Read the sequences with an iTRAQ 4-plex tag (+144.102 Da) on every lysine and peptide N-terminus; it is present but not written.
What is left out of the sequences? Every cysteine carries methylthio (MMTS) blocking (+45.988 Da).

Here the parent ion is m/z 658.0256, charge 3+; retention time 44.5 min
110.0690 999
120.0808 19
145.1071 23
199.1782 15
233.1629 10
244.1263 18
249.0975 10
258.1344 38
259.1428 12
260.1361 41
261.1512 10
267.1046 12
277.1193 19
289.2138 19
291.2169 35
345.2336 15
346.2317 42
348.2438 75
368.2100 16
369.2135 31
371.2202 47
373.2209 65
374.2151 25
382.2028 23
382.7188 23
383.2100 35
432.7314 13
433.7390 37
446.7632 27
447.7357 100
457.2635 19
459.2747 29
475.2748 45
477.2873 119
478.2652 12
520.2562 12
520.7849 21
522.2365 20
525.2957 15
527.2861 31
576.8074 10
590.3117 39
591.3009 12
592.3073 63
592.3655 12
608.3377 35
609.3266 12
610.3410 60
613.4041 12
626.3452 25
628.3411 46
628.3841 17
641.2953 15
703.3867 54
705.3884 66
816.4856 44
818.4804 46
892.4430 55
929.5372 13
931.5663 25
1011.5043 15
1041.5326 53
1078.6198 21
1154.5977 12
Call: DIPGTHEFLLLDEGK (confidence 99%)
Modified residues: only the fixed ones | Elemental formula: C84[13C]6H142N20[15N]2O27 | Mass error: -0.4 ppm | Bonds covered: 12 of 14 | From protein: Sedoheptulose-1,7-bisphosphatase, chloroplastic (COLO4_25669, A0A1R3I0N1) | Residues: 230-244 | Protein's organism: Corchorus olitorius | Observed mass: 1971.055 Da
Matched peaks: y1 291.2169, y3 477.2873, y4 592.3073, y5 705.3884, y6 818.4804, y7 931.5663, y8 1078.6198, b1 260.1361, b2 373.2209, b4 527.2861, b5 628.3411, b6++ 383.2100, b8 1041.5326, b9 1154.5977, y3-H2O 459.2747, b5-H2O 610.3410, int(EF) 277.1193, int(IPGT) 369.2135, imm(H) 110.0690, imm(F) 120.0808

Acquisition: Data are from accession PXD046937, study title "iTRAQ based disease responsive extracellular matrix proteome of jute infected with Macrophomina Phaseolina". Source species: Corchorus olitorius. Sample conditions: run type: fraction series; material: seedling extracellular matrix; extract: CaCl2-extracted cell wall proteins; itraq mix: uninfected control (114), Macrophomina phaseolina infected 24 h (115), 48 h (116), 96 h (117); fraction: SCX fraction 3. Cleavage enzyme: trypsin. Instrument: TripleTOF 6600.